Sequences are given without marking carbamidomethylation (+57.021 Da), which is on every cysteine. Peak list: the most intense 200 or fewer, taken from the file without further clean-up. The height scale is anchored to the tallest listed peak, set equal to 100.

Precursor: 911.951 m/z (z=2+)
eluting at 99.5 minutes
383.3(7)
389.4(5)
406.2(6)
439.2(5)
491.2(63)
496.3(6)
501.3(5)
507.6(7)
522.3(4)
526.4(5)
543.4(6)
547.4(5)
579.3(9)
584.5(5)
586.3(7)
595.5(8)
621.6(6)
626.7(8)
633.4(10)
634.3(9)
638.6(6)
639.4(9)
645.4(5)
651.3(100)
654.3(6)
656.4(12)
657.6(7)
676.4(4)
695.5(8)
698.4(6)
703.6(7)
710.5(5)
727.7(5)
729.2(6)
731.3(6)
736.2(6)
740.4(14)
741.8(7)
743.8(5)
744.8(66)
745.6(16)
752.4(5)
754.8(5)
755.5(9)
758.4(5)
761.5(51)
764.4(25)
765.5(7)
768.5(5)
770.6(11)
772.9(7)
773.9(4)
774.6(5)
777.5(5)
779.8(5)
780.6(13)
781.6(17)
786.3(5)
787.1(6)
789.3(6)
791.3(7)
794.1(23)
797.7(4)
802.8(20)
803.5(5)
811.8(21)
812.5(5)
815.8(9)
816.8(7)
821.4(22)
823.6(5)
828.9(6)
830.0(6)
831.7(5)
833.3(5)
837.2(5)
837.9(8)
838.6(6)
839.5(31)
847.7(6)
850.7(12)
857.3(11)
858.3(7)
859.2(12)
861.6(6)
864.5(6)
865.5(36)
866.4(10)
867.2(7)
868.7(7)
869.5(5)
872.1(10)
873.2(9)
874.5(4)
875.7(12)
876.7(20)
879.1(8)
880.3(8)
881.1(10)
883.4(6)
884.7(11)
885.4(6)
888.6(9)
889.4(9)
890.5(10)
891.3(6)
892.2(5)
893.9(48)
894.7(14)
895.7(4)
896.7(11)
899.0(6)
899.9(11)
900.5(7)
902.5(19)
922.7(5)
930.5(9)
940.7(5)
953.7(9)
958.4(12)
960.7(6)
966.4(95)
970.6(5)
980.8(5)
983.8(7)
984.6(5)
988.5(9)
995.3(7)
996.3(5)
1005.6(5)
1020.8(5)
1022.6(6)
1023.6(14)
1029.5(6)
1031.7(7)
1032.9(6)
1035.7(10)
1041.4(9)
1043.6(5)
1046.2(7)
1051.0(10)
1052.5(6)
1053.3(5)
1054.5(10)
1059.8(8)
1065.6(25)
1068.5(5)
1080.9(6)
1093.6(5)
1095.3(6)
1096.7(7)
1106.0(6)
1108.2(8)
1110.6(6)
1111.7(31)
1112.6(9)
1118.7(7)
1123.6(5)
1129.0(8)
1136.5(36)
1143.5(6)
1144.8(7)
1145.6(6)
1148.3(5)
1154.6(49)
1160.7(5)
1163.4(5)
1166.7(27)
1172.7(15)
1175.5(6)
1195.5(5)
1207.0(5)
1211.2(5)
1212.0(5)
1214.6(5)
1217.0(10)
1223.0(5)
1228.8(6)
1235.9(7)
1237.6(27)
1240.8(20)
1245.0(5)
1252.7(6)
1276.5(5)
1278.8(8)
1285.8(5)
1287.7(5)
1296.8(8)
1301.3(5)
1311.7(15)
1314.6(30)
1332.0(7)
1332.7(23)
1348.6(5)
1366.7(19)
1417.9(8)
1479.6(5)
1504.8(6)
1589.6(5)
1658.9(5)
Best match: ELTIEATVTTLCPCSK, 99%
Modified residues: only the fixed ones; Formula: C76H131N19O28S2; Bonds covered: 9 of 15; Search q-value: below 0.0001; Organism: Staphylococcus aureus
Labelled peaks: 491.2 y4; 651.3 y5; 764.4 y6; 865.5 y7; 966.4 y8; 1065.6 y9; 1166.7 y10; 1237.6 y11; 1366.7 y12; 586.3 b5; 758.4 b7; 958.4 b9; 1059.8 b10; 1172.7 b11; 1332.7 b12; 1348.6 y12-H2O; 639.4 b6-H2O; 839.5 b8-H2O; 1154.6 b11-H2O; 1314.6 b12-H2O; 1658.9 b15-H2O; 740.4 b7-H2O or y13++; 765.5 y6 M+1; 866.4 y7 M+1

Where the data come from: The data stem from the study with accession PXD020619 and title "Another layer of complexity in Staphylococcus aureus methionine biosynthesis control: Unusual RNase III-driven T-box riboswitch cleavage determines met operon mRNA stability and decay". The sample analysed here came from Staphylococcus aureus subsp. aureus str. Newman. Recorded for this sample: strain: Newman; material: cells; medium: chemically defined medium without methionine; treatment: methionine addition after methionine deprivation; dose: 10 mM methionine; time: 60 min after methionine addition; method: Orbitrap Elite, label-free. Digestion of the proteins employed trypsin. The spectra were recorded with CID fragmentation. Fragments were measured at unit resolution, so match them within 0.5 m/z.